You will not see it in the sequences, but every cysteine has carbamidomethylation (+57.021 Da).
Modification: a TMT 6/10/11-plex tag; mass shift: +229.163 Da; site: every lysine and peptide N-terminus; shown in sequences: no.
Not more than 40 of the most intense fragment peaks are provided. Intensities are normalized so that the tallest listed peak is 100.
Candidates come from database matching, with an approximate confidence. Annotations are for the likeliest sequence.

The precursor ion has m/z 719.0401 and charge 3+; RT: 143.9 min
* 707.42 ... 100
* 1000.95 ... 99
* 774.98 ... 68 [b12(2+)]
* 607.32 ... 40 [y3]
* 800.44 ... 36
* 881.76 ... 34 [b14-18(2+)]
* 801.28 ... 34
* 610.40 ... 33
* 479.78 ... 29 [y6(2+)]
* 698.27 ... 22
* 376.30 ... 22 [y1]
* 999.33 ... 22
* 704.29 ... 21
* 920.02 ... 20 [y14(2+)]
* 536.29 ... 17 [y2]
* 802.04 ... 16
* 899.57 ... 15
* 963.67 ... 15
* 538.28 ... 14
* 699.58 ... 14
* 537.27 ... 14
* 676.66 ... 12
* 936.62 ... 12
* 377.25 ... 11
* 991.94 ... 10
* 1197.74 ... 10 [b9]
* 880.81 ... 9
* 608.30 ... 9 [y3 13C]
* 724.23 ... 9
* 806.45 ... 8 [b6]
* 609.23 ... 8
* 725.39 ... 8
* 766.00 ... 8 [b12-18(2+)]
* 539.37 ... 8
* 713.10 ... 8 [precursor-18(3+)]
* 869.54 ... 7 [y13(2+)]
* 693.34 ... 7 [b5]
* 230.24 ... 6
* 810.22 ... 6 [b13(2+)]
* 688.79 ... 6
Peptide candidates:
* STGFALIYDTLDACK and a sodium ion in place of a proton (+21.982 Da), position not fixed by the fragments	0.90
Source protein: 40S ribosomal protein S24 (PAPYR_10156, A0ABQ8UAR0) | Protein positions: 93-107 | Observed mass: 2154.098 Da

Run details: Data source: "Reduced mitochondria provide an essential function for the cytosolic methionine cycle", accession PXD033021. Organism of origin: Paratrimastix pyriformis. Experimental condition: material: cells; tmt channels: differential centrifugation subcellular fractions (LOPIT). Digestion was done with trypsin. MS/MS on Orbitrap Fusion, fragmentation by CID. Fragment masses are of low resolution, good to about 0.5 m/z.